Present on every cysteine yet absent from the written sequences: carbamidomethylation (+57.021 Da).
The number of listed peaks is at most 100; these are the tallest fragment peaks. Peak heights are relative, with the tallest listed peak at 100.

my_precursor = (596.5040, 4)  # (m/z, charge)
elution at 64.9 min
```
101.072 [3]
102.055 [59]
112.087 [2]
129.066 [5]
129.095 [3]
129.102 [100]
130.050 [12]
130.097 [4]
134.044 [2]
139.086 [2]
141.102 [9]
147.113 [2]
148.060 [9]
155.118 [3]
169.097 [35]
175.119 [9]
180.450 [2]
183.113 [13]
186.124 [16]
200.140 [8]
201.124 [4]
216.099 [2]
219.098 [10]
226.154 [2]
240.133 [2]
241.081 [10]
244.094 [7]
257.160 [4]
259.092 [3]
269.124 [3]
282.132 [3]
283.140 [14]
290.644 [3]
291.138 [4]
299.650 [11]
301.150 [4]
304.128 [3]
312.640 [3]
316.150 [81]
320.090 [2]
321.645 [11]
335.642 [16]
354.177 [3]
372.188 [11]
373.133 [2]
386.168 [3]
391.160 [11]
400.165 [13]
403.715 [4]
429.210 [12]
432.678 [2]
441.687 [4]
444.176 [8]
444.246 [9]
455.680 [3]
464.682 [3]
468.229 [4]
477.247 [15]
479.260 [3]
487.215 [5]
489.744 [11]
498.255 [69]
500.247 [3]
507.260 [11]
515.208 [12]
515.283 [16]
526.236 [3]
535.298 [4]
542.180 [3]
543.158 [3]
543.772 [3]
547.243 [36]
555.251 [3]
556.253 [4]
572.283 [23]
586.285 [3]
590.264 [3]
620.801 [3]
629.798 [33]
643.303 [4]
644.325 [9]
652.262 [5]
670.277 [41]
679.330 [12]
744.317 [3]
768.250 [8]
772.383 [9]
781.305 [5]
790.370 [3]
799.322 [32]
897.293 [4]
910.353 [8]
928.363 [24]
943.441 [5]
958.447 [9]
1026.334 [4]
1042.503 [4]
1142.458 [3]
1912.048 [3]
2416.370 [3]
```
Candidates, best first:
  KGAGDGS(+79.97)DEEVDGKADGAEAKPAE (very high, 98%)
Explained intensity: 61%; Backbone bonds with an ion: 17 of 23; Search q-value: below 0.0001; From protein: Myosin-9 (MYH9, P35579); Measured neutral mass: 2381.987 Da; Residues the ladder does not order: K1-G2, G4-D5, G6-D8, A15-D16, G17-A18
Fragment assignments:
y1	148.060
y2	219.098
y3	316.150
y4	444.246
y5	515.283
y6	644.325
y8	772.383
y10	958.447
y11(2+)	543.772
y12(2+)	572.283
y13(2+)	629.798
y14(2+)	679.330
y19(3+)	652.262
b2	186.124
b3	257.160
b5	429.210
b8	768.250
b9	897.293
b10	1026.334
y1-H2O	130.050
y5-NH3	498.255
y13-H2O(2+)	620.801
b2-NH3	169.097
b3-NH3	240.133
b7-H3PO4	555.251
b8-H3PO4	670.277
b8-H3PO4(2+)	335.642
b9-H3PO4	799.322
b9-H3PO4(2+)	400.165
b10-H3PO4	928.363
b10-H3PO4(2+)	464.682
b12-H3PO4	1142.458
internal-GA-CO	101.072
internal-GA	129.066
internal-KA	200.140
internal-KP	226.154
internal-EE-H2O	241.081
internal-AGD	244.094
internal-EE	259.092
internal-DGK	301.150
internal-DGKA	372.188
internal-DGAE	373.133
imm(E)	102.055

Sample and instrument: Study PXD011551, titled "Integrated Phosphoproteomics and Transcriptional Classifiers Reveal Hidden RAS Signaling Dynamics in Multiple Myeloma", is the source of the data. Species: Homo sapiens. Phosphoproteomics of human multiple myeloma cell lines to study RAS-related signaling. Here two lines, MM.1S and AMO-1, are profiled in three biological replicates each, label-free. Conditions of this sample: health: multiple myeloma; strain: AMO-1; extract: phosphopeptide enrichment (Fe3+-IMAC). Digestion was done with trypsin. Run on Q Exactive Plus, fragmented with HCD.